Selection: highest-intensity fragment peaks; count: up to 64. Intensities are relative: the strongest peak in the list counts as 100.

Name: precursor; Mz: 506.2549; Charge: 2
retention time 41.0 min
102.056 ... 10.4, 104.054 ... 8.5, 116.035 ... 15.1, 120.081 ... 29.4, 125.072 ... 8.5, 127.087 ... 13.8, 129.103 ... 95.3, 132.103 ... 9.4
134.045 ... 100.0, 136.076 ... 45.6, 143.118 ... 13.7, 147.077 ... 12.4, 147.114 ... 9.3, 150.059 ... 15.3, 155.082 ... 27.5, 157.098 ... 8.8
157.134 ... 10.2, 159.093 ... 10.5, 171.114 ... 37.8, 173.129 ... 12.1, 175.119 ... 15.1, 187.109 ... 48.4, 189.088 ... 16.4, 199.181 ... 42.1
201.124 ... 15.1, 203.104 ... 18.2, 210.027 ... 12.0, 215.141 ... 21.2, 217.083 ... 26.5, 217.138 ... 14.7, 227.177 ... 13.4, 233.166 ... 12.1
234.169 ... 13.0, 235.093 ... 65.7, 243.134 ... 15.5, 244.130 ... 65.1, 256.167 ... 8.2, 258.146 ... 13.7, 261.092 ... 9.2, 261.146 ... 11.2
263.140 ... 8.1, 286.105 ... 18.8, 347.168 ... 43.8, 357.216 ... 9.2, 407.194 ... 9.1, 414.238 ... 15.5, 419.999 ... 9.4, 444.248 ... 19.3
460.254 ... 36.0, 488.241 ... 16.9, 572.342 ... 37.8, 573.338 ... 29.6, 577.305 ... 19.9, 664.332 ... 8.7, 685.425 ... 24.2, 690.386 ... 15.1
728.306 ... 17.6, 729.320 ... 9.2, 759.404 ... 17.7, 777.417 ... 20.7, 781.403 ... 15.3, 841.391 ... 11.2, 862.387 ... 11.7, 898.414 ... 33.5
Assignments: y1 (134.045), y2 (235.093), y6 (728.306), y7 (841.391), y8 (898.414), b2 (171.114), b6 (690.386), b7 (777.417), y1-H2O (116.035), y2-H2O (217.083), b7-H2O (759.404), a2 (143.118), int. IKD (357.216), int. KDY (407.194), int. GIKD (414.238), Imm-Y (136.076)
First choice: IGIKDYSTD
Probability: 99%
Alternatives: nothing close
Modified residues: none
Precursor mass error: +3.2 ppm
Intensity explained: 32%
Bond coverage: 6 of 8
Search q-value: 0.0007
Observed mass: 1010.495 Da
Cleavage: one end was not made by the enzyme
Stretches of unproven order: K4-Y6

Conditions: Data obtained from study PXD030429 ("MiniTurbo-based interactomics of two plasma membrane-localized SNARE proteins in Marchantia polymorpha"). The sample derives from Marchantia polymorpha. Proteins were digested with trypsin. Instrument: Q Exactive (fragmentation by HCD).